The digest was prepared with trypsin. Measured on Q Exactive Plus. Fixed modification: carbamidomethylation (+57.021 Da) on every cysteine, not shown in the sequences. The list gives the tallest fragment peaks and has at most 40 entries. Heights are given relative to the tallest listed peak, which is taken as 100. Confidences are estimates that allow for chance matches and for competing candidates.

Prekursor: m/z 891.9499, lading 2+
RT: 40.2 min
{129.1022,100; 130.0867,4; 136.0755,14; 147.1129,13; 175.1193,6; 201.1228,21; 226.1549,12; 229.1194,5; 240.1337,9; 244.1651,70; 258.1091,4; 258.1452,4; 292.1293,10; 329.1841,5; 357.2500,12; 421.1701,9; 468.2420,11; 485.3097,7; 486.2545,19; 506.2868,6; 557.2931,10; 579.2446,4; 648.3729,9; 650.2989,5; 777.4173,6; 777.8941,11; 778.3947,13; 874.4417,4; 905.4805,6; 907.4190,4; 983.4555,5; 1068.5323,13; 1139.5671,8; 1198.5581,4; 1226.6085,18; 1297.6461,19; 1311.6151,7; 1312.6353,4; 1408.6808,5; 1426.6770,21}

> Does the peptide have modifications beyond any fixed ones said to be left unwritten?
No reportable modification.

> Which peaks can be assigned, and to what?
y1-18 = 129.10; y1-17 = 130.09; immonium Y = 136.08; y1 = 147.11; a2 = 201.12; y2-18 = 226.15; b2 = 229.12; int. KE-18 = 240.13; y2 = 244.17; int. QE = 258.11; int. KE = 258.15; int. YQ = 292.13; int. KEA = 329.18; y3 = 357.25; int. YQE = 421.17; b4-18 = 468.24; y4 = 485.31; b4 = 486.25; b5 = 557.29; y5 = 648.37; y6 = 777.42; y13(2+) = 777.89; y13(2+) isotope = 778.39; y7 = 905.48; y8 = 1068.53; y9 = 1139.57; y10 = 1226.61; y11 = 1297.65; y12-18 = 1408.68

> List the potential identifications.
DIKEASAYQEYQLPK (99%)

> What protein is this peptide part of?
40S ribosomal protein S26 (PTTT1_LOCUS31179, A0A8J9X8G4), residues 52 to 66.

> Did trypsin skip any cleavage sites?
Yes; the enzyme missed 1, after K3.

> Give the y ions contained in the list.
y1, y2, y3, y4, y5, y6, y7, y8, y9, y10, y11 and y13.

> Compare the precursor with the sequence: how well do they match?
The calculated m/z is 891.9491, so the error is +0.9 ppm.